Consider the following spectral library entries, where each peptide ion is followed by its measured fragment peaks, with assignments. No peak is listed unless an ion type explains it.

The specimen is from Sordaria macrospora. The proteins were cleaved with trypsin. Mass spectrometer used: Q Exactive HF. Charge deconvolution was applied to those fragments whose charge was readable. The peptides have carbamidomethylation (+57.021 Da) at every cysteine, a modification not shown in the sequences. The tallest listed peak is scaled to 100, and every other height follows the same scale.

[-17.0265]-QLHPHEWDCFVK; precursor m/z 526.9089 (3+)
	110.072,100.00 = imm(H)
	120.081,83.69 = imm(F)
	129.102,48.27 = y1-H2O
	130.087,43.31 = y1-NH3
	133.043,14.28 = imm(C(cam))
	147.113,59.42 = y1
	159.092,31.15 = imm(W)
	197.129,18.42 = y3^2
	235.119,50.59 = int. HP
	246.181,12.12 = y2
	276.065,4.54 = int. DC
	280.109,3.71 = int. CF-CO
	308.106,4.84 = int. CF
	334.187,33.81 = a3
	354.166,6.88 = b6-H2O^2
	362.182,68.41 = b3
	364.161,9.09 = int. PHE
	393.250,7.77 = y3
	423.134,4.86 = int. DCF
	456.211,11.02 = b7^2
	553.282,23.29 = y4
	568.300,49.58 = a5
	593.741,16.37 = b9^2
	596.292,10.64 = b5
	665.268,15.41 = int. PHEWD
	668.307,33.86 = y5
	725.334,27.66 = b6
	854.388,33.37 = y6
	983.431,29.69 = y7
	1026.441,71.00 = b8
	1120.489,45.31 = y8
	1158.477,37.43 = a9
	1186.473,7.86 = b9
	1217.537,41.87 = y9
	1354.600,8.62 = y10
Probability correct: 99%